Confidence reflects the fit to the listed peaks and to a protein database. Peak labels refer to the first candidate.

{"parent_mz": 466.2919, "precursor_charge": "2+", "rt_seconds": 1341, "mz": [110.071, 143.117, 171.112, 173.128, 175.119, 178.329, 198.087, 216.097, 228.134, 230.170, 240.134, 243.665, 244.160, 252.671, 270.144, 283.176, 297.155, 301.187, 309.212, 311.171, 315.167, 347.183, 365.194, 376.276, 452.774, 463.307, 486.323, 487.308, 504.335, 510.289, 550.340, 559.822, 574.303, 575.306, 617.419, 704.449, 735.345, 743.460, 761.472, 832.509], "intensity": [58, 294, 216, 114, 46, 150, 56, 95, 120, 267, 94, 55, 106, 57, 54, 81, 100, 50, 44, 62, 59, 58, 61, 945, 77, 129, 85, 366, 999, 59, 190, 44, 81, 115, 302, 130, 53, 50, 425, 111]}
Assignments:
y2	504.34
y1	376.28
y5	761.47
y2-NH3	487.31
y3	617.42
a2	143.12
tag ion	230.17
b2	171.11
y4	704.45
b3	228.13
y6	832.51
b4-H2O	297.16
int. AGS	216.10
y2-H2O	486.32
b4	315.17
int. AGS-H2O	198.09
y5-H2O	743.46
Best hit: VAGSLQK[TMT6plex] (0.99)
Modified residues: a TMT 6/10/11-plex tag on K7 | Formula: C38[13C]4H75N10[15N]O12 | Calculated monoisotopic mass: 930.5701 Da | Error: -0.9 ppm | Cleavages seen: 6 of 6 | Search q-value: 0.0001 | Protein's organism: Homo sapiens | Neutral mass: 930.569 Da

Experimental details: The origin of the sample is Homo sapiens. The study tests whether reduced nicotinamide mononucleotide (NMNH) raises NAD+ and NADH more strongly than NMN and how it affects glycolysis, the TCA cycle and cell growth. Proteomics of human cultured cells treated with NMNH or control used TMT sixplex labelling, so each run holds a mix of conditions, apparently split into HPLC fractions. The sample: material: cultured cells. Digestion was done with trypsin. Recorded with HCD fragmentation (instrument: Orbitrap Fusion Lumos).